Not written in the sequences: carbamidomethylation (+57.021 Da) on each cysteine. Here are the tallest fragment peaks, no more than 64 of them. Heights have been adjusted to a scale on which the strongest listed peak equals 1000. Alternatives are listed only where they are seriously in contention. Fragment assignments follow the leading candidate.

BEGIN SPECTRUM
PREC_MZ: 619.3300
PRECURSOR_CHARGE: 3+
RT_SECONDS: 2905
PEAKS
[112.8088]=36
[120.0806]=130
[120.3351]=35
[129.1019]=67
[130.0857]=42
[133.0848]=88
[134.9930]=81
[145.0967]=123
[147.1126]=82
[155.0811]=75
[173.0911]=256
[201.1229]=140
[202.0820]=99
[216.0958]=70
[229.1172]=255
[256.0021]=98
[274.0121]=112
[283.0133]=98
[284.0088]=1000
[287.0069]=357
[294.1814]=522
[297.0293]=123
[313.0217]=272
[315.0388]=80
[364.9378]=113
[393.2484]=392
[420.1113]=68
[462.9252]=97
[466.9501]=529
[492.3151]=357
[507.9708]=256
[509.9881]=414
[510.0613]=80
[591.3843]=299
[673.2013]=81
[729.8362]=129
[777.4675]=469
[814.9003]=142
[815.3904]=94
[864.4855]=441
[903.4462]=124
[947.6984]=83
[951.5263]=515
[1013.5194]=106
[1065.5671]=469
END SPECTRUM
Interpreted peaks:
- y2, 294.1814
- y8, 951.5263
- y9, 1065.5671
- y6, 777.4675
- y7, 864.4855
- y3, 393.2484
- y4, 492.3151
- y5, 591.3843
- F immonium, 120.0806
- y1, 147.1126
- a1, 129.1019
- y1-NH3, 130.0857
Best hit: [Carbamyl]-LFERTTNSSWVVVFK
Assignment confidence: near certain, 99%
Elemental formula: C86H130N22O24
Calculated monoisotopic mass: 1854.9628 Da
Error: +2.9 ppm
Cleavages seen: 9 of 14

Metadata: Material from Homo sapiens was analysed. Precursors were fragmented using HCD.